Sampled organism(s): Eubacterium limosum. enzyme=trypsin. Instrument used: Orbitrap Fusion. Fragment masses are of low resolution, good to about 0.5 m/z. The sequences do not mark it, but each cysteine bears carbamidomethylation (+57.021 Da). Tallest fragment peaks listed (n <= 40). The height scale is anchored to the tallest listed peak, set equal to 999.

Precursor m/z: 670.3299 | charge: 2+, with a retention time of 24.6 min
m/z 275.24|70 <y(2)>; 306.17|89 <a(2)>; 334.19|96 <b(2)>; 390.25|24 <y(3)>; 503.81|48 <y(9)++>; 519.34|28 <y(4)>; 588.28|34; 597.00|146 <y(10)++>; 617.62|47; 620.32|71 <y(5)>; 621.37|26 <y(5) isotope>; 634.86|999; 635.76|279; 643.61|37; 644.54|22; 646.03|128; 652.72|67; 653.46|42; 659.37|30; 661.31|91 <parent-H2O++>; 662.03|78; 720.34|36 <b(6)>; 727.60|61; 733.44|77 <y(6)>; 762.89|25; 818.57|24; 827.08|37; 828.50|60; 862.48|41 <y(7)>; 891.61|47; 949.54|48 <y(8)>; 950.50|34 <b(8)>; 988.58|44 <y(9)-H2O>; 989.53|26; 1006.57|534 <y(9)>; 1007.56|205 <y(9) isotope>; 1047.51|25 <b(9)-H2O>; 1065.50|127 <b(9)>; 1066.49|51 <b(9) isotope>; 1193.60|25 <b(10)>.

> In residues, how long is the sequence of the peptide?
Number of residues: 11.

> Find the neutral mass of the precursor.
1338.645 Da, which is the difference m/z − 1.00728 multiplied by 2.

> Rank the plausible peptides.
FWGSELTEDKK
Confidence: firm
Lower-ranked matches: -

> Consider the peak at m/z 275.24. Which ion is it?
That peak, m/z 275.24, is y(2): the last 2 residues (KK), charge 1+.